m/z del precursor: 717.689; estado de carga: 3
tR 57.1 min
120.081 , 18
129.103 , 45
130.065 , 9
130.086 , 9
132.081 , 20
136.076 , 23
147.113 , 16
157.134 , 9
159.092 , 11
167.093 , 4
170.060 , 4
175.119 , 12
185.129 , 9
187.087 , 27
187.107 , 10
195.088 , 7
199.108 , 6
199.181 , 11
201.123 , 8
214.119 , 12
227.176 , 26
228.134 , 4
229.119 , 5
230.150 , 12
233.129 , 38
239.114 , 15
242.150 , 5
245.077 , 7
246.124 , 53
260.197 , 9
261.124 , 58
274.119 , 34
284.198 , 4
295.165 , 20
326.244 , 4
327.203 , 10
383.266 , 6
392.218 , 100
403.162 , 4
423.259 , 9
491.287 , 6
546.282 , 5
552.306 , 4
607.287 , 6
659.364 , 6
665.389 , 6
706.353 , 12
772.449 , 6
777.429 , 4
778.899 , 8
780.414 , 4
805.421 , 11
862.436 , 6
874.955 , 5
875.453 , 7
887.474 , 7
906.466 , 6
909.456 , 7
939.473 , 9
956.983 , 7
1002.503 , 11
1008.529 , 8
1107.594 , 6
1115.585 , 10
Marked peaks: 147.113: y1 +K, 260.197: y2 +L, 423.259: y3 +Y, 552.306: y4 +E, 665.389: y5 +I, 780.414: y6 +D, 909.456: y7 +E, 1008.529: y8 +V, 1107.594: y9 +V, 874.955: y15++, 939.473: y16++ +E, 274.119: b2 +SW, 403.162: b3 +E, 129.103: y1-H2O, 130.086: y1-NH3, 246.124: a2, 327.203: internal PTK, 136.076: Imm-Y, 159.092: Imm-W, 875.453: y15++ isotope
Plausible peptides: {"SWEAEDPTKVVEDIEYLK": "very strong"}
Elemental formula: C97H147N21O34
Explained intensity: 32%
Cleavages seen: 11 of 17
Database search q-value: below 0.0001
Protein's organism: Mus musculus
Observed mass: 2150.045 Da
Cleavage: one end was not made by the enzyme

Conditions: Sample organism: Mus musculus. The proteins underwent trypsin digestion. Measured on Q Exactive HF (HCD).